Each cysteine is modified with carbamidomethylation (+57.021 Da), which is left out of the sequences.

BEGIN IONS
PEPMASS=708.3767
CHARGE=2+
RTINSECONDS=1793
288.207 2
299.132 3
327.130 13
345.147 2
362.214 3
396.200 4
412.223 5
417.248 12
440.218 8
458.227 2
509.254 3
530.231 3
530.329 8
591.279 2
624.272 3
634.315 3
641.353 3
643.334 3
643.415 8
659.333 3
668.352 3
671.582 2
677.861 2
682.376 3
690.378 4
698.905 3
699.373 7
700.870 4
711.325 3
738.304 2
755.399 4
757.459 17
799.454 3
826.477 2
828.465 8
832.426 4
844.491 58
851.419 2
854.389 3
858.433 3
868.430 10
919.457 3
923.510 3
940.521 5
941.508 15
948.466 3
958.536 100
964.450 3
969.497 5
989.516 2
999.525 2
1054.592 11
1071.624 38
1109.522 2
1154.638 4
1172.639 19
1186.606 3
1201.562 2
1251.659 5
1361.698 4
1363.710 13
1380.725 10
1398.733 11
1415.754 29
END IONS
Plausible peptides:
#1 ENTLNSNLLEIR - 99%
Mass error: -1.9 ppm
Matched intensity: 66%
Organism: Homo sapiens
Neutral mass: 1414.739 Da
Peptide ends: one end was not made by the enzyme
Order not fixed by the main ion series: E1-T3, I11-R12
Assignments: y2 = 288.21, y3 = 417.25, y4 = 530.33, y5 = 643.42, y6 = 757.46, y7 = 844.49, y8 = 958.54, y9 = 1071.62, b3 = 345.15, b4 = 458.23, b9 = 999.53, y7-18 = 826.48, y8-18 = 940.52, y8-17 = 941.51, y9-17 = 1054.59, b3-18 = 327.13, b4-18 = 440.22, b8-18 = 868.43, parent-18^2+ = 699.37, parent = 1415.75

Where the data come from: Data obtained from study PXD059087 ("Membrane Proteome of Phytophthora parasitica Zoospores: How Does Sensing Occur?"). Sample organism: Phytophthora nicotianae. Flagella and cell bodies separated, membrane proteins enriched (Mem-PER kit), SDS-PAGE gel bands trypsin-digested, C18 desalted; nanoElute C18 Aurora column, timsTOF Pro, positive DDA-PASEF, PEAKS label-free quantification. Sample details: material: zoospore flagella membrane fraction; time: zoospore stage; medium: V8 liquid medium, then 2% water agar for 7 days, zoospores released in water; extract: membrane-enriched (Mem-PER), SDS-PAGE gel band in-gel tryptic digest. The proteins were cleaved with trypsin. Analysis was carried out on timsTOF Pro.